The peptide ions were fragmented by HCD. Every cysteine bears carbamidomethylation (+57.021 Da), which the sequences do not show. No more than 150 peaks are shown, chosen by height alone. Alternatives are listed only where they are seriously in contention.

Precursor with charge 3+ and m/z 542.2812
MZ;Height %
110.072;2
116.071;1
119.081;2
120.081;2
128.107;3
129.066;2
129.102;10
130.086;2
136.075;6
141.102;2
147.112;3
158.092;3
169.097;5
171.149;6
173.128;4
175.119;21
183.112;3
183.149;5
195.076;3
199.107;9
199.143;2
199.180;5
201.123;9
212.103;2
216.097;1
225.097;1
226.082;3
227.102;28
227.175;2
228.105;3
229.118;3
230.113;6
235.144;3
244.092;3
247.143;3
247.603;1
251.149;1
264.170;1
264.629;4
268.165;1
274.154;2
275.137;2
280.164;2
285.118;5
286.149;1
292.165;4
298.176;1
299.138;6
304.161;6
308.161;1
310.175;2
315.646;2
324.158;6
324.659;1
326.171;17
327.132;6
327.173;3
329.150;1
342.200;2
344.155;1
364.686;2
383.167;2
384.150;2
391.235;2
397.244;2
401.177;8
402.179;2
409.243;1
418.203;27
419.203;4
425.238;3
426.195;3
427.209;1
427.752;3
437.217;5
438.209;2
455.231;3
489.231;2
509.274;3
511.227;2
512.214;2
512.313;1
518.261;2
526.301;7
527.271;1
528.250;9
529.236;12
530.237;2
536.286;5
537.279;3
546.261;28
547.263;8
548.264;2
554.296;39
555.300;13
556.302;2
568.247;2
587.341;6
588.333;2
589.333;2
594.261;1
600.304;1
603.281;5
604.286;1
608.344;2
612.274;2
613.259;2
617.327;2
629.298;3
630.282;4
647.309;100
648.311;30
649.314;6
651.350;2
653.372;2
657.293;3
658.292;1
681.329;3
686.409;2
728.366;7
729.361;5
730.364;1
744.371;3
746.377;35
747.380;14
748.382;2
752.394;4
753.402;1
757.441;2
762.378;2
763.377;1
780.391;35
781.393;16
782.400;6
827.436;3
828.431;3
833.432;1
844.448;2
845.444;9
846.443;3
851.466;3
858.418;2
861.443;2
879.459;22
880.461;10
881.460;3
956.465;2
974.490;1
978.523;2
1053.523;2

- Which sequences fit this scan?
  {"KYYVPEVVTQNER": "99%"}

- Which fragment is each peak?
  136.08: immonium Y | 158.09: y1-NH3 | 171.15: int(VV-CO) | 173.13: int(VT-CO) | 175.12: y1 | 183.11: int(VT-H2O) | 199.11: int(PE-CO) | 199.14: int(VV) | 201.12: int(VT) | 212.10: int(TQ-H2O) | 216.10: int(NE-CO) | 226.08: int(NE-H2O) | 227.10: int(PE) | 228.11: int(PE) 13C | 229.12: int(EV) | 230.11: int(TQ) | 244.09: int(NE) | 264.17: a2 | 264.63: y4-H2O(2+) | 274.15: b2-H2O | 275.14: b2-NH3 | 286.15: y2-H2O | 292.17: b2 | 299.14: int(YY-CO) | 304.16: y2 | 308.16: int(VPE-H2O) | 315.65: y5-NH3(2+) | 324.16: y5(2+) | 324.66: y5(2+) 13C | 326.17: int(VPE) | 327.13: int(YY) | 327.17: int(VPE) 13C | 344.16: int(TQN) | 364.69: y6-H2O(2+) | 401.18: y3-NH3 | 402.18: y3-NH3 13C | 418.20: y3 | 419.20: y3 13C | 425.24: int(VPEV) | 437.22: b3-H2O | 455.23: b3 | 489.23: int(YVPE) | 526.30: a4 | 527.27: y9-H2O(2+) | 528.25: y4-H2O | 529.24: y4-NH3 | 530.24: y4-NH3 13C | 546.26: y4 | 547.26: y4 13C | 548.26: y4 13C2 | 554.30: b4 | 555.30: b4 13C | 556.30: b4 13C2 | 629.30: y5-H2O | 630.28: y5-NH3 | 647.31: y5 | 648.31: y5 13C | 649.31: y5 13C2 | 651.35: b5 | 728.37: y6-H2O | 746.38: y6 | 747.38: y6 13C | 748.38: y6 13C2 | 752.39: a6 | 753.40: a6 13C | 762.38: b6-H2O | 763.38: b6-H2O 13C | 780.39: b6 | 781.39: b6 13C | 782.40: b6 13C2 | 827.44: y7-H2O | 845.44: y7 | 846.44: y7 13C | 851.47: a7 | 861.44: b7-H2O | 879.46: b7 | 880.46: b7 13C | 881.46: b7 13C2 | 974.49: y8 | 978.52: b8 | 1053.52: y9-H2O

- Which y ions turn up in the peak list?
  y1, y2, y3, y4, y5, y6, y7 and y8.

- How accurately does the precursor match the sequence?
  Expected m/z 542.2825; deviation -2.4 ppm.

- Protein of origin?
  N-acetyllactosaminide beta-1,3-N-acetylglucosaminyltransferase 3 (B3GNT3, Q9Y2A9), residues 251 to 263.

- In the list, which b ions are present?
  b2, b3, b4, b5, b6, b7 and b8.